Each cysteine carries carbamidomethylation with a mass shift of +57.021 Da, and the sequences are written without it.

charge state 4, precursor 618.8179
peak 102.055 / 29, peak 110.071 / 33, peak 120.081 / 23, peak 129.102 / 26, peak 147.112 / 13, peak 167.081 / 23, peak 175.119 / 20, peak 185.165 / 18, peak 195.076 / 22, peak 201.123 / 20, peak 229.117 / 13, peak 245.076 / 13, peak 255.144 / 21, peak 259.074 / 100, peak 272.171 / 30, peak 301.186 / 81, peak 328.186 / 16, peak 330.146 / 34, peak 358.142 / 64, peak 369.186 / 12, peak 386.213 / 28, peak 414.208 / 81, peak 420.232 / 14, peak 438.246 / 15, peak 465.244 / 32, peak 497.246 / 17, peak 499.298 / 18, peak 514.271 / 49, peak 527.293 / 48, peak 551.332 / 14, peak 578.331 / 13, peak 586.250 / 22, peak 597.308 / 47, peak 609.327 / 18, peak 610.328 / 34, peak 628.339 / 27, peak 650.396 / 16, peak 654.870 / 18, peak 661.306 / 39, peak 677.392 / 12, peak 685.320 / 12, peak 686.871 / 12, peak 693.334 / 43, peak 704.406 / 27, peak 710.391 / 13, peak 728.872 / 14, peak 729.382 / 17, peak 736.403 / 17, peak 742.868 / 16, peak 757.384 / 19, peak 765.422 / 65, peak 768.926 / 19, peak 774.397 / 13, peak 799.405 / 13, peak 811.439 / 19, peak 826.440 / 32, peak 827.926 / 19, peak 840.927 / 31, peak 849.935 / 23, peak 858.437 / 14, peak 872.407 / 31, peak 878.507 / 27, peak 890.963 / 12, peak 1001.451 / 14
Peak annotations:
175.119	y1 +R
272.171	y2 +P
386.213	y3 +N
514.271	y4 +Q
661.306	y5 +M(ox)
774.397	y6 +I
686.871	y11^2
736.403	y12^2 +V
858.437	y14^2 +DE
414.208	b4
527.293	b5 +L
628.339	b6 +T
757.384	b7 +E
872.407	b8 +D
1001.451	b9 +E
693.334	b12^2 +VER
742.868	b13^2 +V
799.405	b14^2 +I
849.935	b15^2 +T
255.144	y2-NH3
369.186	y3-NH3
497.246	y4-NH3
597.308	y5-CH4SO
710.391	y6-CH4SO
811.439	y7-CH4SO
654.870	y11-CH4SO^2
704.406	y12-CH4SO^2
826.440	y14-CH4SO^2
610.328	b6-H2O
840.927	b15-H2O^2
499.298	a5
729.382	a7
102.055	imm E
Interpretation: RAGELTEDEVERVITIM(ox)QNPR - 99%
Modified residues: oxidation on M17
Molecular formula: C102H174N32O37S
Error: -0.5 ppm
Taxon: Homo sapiens
Neutral mass: 2471.242 Da

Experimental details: The sample is from Homo sapiens. Recorded for this sample: material: fibroblast cells; treatment: interleukin 1-beta; extract: nuclear protein fraction; method: data-dependent LC-MS/MS, Q Exactive, label-free. Peptides were produced with trypsin as the protease. Which fragmentation method? HCD.